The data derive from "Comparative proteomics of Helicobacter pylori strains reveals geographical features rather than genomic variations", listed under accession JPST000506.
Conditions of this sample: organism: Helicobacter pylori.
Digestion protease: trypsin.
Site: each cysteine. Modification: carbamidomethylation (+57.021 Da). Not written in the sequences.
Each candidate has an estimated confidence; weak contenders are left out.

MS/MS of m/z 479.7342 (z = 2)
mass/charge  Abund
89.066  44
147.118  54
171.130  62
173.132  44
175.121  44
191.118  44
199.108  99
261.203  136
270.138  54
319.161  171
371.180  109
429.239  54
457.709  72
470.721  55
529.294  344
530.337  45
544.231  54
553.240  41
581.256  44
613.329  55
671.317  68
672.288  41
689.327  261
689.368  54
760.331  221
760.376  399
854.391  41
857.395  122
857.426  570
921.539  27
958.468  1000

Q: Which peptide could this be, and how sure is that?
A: TPACPIGDK 0.99

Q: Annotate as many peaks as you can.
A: 319.16 [y3], 529.29 [y5], 689.33 [y6], 760.38 [y7], 857.43 [y8], 199.11 [b2], 671.32 [y6-H2O], 958.47 [precursor]

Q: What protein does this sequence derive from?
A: Sodium:calcium antiporter (C2R72_02420, A0A2T6VR64, Helicobacter pylori), residues 258 to 266; number of other genes with the same peptide: 26.

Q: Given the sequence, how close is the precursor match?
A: The error is -5.3 ppm, given a calculated m/z of 479.7368.